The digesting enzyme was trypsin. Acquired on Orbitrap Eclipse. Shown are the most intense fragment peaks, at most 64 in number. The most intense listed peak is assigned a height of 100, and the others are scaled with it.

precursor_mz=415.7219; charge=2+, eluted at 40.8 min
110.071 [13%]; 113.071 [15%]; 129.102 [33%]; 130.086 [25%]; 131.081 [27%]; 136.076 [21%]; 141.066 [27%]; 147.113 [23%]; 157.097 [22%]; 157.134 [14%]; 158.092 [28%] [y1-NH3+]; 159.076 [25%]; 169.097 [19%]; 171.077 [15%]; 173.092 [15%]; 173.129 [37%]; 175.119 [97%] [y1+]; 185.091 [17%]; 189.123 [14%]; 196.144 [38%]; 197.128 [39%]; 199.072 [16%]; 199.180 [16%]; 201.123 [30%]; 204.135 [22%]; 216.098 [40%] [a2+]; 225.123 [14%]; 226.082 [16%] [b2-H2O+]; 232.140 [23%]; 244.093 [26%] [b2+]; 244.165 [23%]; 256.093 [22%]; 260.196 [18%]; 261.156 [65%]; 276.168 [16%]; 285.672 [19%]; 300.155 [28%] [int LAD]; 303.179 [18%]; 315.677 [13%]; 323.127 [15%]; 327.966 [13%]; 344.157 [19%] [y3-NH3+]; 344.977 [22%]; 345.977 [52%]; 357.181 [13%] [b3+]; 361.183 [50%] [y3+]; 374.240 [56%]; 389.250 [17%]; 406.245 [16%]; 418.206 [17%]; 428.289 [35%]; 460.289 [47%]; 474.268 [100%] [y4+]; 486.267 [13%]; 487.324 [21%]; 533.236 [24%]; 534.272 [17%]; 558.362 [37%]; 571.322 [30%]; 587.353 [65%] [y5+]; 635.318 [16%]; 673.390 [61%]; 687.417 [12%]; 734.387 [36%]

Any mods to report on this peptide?
No, there is none to report.

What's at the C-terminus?
The residue is arginine (R).

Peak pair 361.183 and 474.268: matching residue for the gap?
The two peaks differ by 113.085; this matches leucine or isoleucine (L/I), residue mass 113.084.

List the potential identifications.
NELLADR 90%
Probably co-isolated: GTDALIGGK/2 at m/z 416.23, with 147.113 [y1+], 159.076 [b2+], 204.135 [y2+], 261.156 [y3+], 374.240 [y4+], 487.324 [y5+], 558.362 [y6+], 673.390 [y7+]